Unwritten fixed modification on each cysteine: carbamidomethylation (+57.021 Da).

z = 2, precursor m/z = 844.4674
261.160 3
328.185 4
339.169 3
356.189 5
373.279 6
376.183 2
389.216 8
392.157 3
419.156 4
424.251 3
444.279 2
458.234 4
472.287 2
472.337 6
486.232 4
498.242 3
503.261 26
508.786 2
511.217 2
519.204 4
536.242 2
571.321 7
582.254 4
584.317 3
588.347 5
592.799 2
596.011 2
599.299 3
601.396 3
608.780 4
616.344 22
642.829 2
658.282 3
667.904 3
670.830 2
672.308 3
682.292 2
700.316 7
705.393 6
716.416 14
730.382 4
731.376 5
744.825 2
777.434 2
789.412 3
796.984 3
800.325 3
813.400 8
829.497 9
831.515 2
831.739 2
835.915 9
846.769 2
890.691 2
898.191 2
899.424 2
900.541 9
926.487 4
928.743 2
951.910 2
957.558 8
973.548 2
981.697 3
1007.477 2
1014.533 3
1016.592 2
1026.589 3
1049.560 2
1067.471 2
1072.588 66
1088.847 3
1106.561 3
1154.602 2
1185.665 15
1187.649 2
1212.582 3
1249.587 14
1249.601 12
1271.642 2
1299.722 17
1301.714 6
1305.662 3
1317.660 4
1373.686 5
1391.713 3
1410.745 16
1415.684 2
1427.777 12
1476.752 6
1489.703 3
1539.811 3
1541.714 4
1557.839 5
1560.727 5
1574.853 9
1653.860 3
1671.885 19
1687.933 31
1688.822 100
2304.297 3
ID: IFQNLN[Deamidated]GALDEVILK - 99%
Modifications: deamidation on N6
Elemental formula: C77H126N18O24
Calculated mass: 1686.9192 Da
Matched intensity: 44%
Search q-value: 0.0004
Source protein: Multifunctional procollagen lysine hydroxylase and glycosyltransferase LH3 (Plod3, Q9R0E1)
Residues whose order the peaks leave open: E11-V12, I13-K15
Annotated peaks: 261.160 is b2, 373.279 is y3, 389.216 is b3, 486.232 is b4-NH3, 503.261 is b4, 588.347 is a5, 601.396 is y5, 616.344 is b5, 705.393 is y13-H2O(2+), 716.416 is y6, 731.376 is b6, 829.497 is y7, 900.541 is y8, 957.558 is y9, 1072.588 is y10, 1185.665 is y11, 1299.722 is y12, 1410.745 is b13-H2O, 1427.777 is y13, 1557.839 is y14-NH3, 1574.853 is y14, 1687.933 is parent

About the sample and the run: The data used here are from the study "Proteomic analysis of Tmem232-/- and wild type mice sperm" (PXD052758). The sample is from Mus musculus. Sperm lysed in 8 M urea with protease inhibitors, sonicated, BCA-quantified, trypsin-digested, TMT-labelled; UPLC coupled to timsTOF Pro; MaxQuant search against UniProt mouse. Recorded for this sample: material: sperm from caudal epididymis; time: 8 weeks old; multiplexed genotypes: Tmem232 knockout and wild type. The digestion used trypsin. For these measurements the instrument was timsTOF Pro. Multiply charged fragments may be listed at their singly charged m/z, since the data were charge-deconvoluted.